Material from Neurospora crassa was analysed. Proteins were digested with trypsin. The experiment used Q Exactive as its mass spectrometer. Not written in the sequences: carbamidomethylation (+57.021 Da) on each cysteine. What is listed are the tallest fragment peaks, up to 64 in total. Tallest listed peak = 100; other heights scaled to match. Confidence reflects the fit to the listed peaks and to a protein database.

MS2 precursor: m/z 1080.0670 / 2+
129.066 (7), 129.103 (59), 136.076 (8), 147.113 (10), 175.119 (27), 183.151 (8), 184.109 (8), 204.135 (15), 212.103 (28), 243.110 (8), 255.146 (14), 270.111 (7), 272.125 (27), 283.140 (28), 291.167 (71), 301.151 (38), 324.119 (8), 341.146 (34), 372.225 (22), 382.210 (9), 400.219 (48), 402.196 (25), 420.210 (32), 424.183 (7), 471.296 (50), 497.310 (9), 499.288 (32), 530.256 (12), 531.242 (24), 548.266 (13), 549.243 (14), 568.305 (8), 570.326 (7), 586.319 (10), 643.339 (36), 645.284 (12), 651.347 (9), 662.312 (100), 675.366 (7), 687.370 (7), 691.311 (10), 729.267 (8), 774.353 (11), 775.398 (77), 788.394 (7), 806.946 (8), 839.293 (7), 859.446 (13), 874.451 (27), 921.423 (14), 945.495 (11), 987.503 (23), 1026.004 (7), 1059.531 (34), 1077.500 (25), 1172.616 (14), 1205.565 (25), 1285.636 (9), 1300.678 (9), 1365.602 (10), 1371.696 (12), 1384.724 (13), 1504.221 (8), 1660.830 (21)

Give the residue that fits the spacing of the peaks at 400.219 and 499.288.
The residue matching the gap of 99.069 is valine (V), residue mass 99.068.

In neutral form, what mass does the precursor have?
Take the m/z, subtract 1.00728, multiply what remains by 2, and you get 2158.119 Da.

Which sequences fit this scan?
KGDVVSTTAQINAVINQESGK (prob. 99%)

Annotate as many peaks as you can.
147.113 → y1
204.135 → y2
291.167 → y3
420.210 → y4
548.266 → y5
662.312 → y6
775.398 → y7
874.451 → y8
945.495 → y9
1059.531 → y10
1172.616 → y11
1300.678 → y12
1371.696 → y13
1660.830 → y16
301.151 → b3
400.219 → b4
499.288 → b5
586.319 → b6
687.370 → b7
859.446 → b9
987.503 → b10
643.339 → b13^2+
1384.724 → b14
129.103 → y1-18
402.196 → y4-18
530.256 → y5-18
531.242 → y5-17
645.284 → y6-17
283.140 → b3-18
382.210 → b4-18
568.305 → b6-18
372.225 → a4
243.110 → int. NQ
272.125 → int. GDV